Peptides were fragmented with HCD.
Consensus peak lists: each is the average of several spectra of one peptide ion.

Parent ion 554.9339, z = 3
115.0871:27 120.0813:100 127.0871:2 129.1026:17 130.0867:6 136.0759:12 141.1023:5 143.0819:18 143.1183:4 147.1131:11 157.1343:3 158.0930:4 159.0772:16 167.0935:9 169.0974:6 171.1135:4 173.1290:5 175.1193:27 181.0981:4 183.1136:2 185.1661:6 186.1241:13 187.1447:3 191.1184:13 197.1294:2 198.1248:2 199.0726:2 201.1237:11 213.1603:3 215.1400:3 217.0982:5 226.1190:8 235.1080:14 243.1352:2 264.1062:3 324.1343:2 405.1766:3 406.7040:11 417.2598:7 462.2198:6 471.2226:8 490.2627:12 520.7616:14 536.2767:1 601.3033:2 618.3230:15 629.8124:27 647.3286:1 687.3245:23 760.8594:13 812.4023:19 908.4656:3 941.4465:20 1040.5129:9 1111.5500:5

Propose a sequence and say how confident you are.
AAFDFAVEH[+57.0215]QSVER
Probability: 99%
Other possibilities: nothing close

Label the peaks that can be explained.
115.0871	a2
120.0813	imm(F)
143.0819	b2
143.1183	int(AV-CO)
158.0930	y1-NH3
171.1135	int(AV)
175.1193	y1
324.1343	int(EH[+57.0215])
405.1766	b4
406.7040	y6(2+)
462.2198	y7-H2O(2+)
471.2226	y7(2+)
490.2627	y4
520.7616	y8(2+)
618.3230	y5
629.8124	y10(2+)
687.3245	y11(2+)
760.8594	y12(2+)
812.4023	y6
941.4465	y7
1040.5129	y8
1111.5500	y9

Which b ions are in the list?
b2 and b4.

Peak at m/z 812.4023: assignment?
For m/z 812.4023, the assignment is y6: the last 6 residues (HQSVER), charge 1+.